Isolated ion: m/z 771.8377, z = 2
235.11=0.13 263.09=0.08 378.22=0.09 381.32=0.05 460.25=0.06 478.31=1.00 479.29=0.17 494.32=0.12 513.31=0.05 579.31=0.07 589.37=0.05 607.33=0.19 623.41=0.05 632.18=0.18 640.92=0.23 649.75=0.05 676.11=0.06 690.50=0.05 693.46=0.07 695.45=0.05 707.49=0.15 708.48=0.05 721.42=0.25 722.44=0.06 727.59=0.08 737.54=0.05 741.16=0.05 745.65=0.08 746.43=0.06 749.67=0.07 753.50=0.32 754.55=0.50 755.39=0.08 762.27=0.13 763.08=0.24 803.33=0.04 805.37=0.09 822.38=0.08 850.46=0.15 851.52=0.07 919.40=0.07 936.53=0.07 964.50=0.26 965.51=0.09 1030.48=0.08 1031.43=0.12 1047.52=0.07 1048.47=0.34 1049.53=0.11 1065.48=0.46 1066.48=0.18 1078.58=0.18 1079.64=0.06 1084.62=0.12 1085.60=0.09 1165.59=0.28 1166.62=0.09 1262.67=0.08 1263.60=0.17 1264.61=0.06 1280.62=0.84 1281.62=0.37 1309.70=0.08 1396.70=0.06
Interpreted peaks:
381.32 y3
478.31 y4
607.33 y5
721.42 y6
850.46 y7
964.50 y8
1078.58 y9
1165.59 y10
1280.62 y11
640.92 y11++
690.50 y12++
263.09 b2
378.22 b3
579.31 b5
693.46 b6
822.38 b7
936.53 b8
1065.48 b9
1309.70 b11
1396.70 b12
460.25 y4-H2O
589.37 y5-H2O
1262.67 y11-H2O
1263.60 y11-NH3
805.37 b7-NH3
919.40 b8-NH3
1047.52 b9-H2O
1048.47 b9-NH3
235.11 a2
763.08 precursor-H2O++
479.29 y4 isotope
722.44 y6 isotope
851.52 y7 isotope
965.51 y8 isotope
1049.53 b9-NH3 isotope
1066.48 b9 isotope
1079.64 y9 isotope
1166.62 y10 isotope
1264.61 y11-NH3 isotope
1281.62 y11 isotope
Peptide call: YVDSNNENEPFSK (almost certain)
Mods: none
Calculated mass: 1541.6634 Da
Precursor mass error: -1.7 ppm
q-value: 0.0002
Protein: Leucine--tRNA ligase (leuS, Q182K8)
Location: 494-506
Neutral mass: 1541.661 Da
Residues the ladder does not order: none

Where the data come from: Sample origin: Clostridioides difficile 630. Conditions of this sample: strain: 630Δerm; material: cells; extract: cytosolic protein fraction; medium: brain heart infusion (BHI) complex medium; time: late exponential phase; internal standard: 15N-labelled cells grown on 15N-CDCM. The peptides come from proteins digested with trypsin. For these measurements the instrument was LTQ Orbitrap Velos and fragmentation was done by CID. Fragment tolerance: 0.5 m/z.